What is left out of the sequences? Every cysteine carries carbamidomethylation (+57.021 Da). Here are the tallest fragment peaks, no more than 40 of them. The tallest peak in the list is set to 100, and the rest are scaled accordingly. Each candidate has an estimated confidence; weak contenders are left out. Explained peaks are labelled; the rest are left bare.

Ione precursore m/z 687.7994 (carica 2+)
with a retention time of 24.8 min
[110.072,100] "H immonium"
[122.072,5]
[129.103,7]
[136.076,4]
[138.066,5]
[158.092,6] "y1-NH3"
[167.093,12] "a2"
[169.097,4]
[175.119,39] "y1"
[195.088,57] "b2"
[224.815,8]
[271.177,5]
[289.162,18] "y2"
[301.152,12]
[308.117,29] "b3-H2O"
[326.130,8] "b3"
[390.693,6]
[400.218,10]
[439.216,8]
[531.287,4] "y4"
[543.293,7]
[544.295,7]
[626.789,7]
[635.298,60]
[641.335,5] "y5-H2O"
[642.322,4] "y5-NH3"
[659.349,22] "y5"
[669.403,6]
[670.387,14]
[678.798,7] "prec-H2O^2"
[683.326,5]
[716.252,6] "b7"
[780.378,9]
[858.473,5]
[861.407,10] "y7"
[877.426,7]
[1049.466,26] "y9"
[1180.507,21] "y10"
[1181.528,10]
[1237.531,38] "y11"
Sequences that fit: {"HGMGMSDQIENR": 0.99}
Theoretical neutral mass: 1373.5816 Da | Precursor mass error: +1.9 ppm | Residues the ladder does not order: G4-M5, S6-D7, I9-E10

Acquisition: Species sampled: Streptomyces peucetius subsp. caesius. Digestion enzyme: trypsin. How were the spectra acquired? On Q Exactive HF, using HCD.